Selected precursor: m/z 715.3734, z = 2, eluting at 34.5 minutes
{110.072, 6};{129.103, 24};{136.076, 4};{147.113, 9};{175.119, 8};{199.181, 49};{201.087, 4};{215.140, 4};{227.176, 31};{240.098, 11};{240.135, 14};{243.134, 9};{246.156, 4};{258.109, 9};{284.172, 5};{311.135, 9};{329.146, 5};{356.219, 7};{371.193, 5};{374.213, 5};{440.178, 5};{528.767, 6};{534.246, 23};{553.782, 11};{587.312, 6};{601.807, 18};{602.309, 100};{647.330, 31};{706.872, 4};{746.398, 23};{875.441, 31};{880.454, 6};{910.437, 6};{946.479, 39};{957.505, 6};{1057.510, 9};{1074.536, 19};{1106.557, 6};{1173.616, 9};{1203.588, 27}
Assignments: 175.119 -> y1 +R, 246.156 -> y2 +A, 374.213 -> y3 +Q, 534.246 -> y4 +C(cam), 647.330 -> y5 +I, 746.398 -> y6 +V, 875.441 -> y7 +E, 946.479 -> y8 +A, 1074.536 -> y9 +Q, 1203.588 -> y10 +E, 227.176 -> b2 +LL, 356.219 -> b3 +E, 1057.510 -> y9-NH3, 528.767 -> y9-H2O++, 199.181 -> a2, 706.872 -> precursor-NH3++, 201.087 -> int. AE, 215.140 -> int. LE-CO, 240.098 -> int. EQ-H2O, 243.134 -> int. LE, 258.109 -> int. EQ, 311.135 -> int. EQA-H2O, 329.146 -> int. EQA, 371.193 -> int. LEQ
Rank 1: LLEQAEVIC(cam)QAR - very likely, 90%
Monoisotopic mass: 1428.7395 Da
Precursor mass error: -5.1 ppm
Intensity explained: 61%
Backbone bonds with an ion: 10 of 11
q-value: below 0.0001
Organism: Photorhabdus laumondii
Neutral mass: 1428.732 Da

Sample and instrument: The sample derives from Photorhabdus laumondii. The proteins underwent trypsin digestion. Measurements were performed with Q Exactive as the instrument.